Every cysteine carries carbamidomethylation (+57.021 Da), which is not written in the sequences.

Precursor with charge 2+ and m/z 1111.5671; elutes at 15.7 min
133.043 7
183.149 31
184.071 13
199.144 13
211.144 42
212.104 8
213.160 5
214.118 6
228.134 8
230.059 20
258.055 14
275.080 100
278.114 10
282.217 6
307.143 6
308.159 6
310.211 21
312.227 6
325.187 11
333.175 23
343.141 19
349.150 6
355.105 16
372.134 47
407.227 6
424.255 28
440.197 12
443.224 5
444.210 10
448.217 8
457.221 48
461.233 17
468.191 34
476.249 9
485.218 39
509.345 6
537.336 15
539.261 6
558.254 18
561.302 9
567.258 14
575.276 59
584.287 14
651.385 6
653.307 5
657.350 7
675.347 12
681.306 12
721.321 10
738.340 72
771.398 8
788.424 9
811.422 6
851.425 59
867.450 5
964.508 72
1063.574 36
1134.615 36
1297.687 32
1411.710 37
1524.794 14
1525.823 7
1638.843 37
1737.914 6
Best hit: CNPLVNLNYAVLLYNQGEK - secure, 99%
Modifications: only the fixed ones; Formula: C99H156N26O30S; Monoisotopic mass: 2221.1201 Da; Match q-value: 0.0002
Annotated peaks:
133.043  a1
183.149  internal-PL-CO
211.144  internal-PL
212.104  internal-NP
213.160  internal-LV
214.118  internal-VN
228.134  internal-NL
258.055  b2-NH3
275.080  b2
278.114  internal-NY
310.211  internal-PLV
325.187  internal-NPL
333.175  y3
349.150  internal-NYA
355.105  b3-NH3
372.134  b3
424.255  internal-NPLV
443.224  y4-H2O
444.210  y4-NH3
448.217  internal-NYAV
457.221  a4
461.233  y4
468.191  b4-NH3
485.218  b4
537.336  internal-PLVNL
558.254  y5-NH3
567.258  b5-NH3
575.276  y5
584.287  b5
651.385  internal-PLVNLN
681.306  b6-NH3
721.321  y6-NH3
738.340  y6
851.425  y7
964.508  y8
1063.574  y9
1134.615  y10
1297.687  y11
1411.710  y12
1524.794  y13
1638.843  y14
1737.914  y15

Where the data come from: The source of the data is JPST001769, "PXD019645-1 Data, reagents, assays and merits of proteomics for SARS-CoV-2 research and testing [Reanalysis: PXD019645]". Proteins were cut into peptides with trypsin. The measurements were made on Orbitrap Fusion Lumos.